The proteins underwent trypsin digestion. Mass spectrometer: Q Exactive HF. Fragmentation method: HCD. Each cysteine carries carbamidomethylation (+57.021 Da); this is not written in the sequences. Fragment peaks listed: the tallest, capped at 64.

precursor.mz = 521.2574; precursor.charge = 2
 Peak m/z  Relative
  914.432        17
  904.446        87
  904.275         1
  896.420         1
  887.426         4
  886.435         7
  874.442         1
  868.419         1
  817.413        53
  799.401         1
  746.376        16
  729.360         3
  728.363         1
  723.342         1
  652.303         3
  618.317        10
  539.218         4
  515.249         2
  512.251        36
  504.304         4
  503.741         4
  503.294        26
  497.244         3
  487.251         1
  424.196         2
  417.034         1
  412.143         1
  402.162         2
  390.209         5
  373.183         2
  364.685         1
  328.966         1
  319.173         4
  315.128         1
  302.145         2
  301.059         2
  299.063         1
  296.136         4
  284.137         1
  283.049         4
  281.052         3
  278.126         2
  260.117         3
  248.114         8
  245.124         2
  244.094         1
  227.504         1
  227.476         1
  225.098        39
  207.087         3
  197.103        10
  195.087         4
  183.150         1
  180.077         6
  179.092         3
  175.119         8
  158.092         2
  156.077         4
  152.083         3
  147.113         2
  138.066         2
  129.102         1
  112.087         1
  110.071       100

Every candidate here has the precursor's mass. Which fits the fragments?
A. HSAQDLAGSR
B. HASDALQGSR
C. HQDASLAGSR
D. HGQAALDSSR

A. A count of matched b and y ions gives 14 for A, 6 for B, 8 for C and 3 for D.

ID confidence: very strong
Matched peaks: 110.071 = immonium H, 112.087 = immonium R-NH3, 158.092 = y1-NH3, 175.119 = y1, 197.103 = a2, 207.087 = b2-H2O, 225.098 = b2, 244.094 = int. QD, 245.124 = y2-NH3, 278.126 = b3-H2O, 296.136 = b3, 302.145 = y3-NH3, 315.128 = int. AQD, 319.173 = y3, 364.685 = y7-H2O++, 373.183 = y4-NH3, 390.209 = y4, 402.162 = int. SAQD, 424.196 = b4, 503.294 = y5, 512.251 = prec-H2O++, 539.218 = b5, 618.317 = y6, 652.303 = b6, 723.342 = b7, 728.363 = y7-H2O, 729.360 = y7-NH3, 746.376 = y7, 799.401 = y8-H2O, 817.413 = y8, 886.435 = y9-H2O, 887.426 = y9-NH3, 904.446 = y9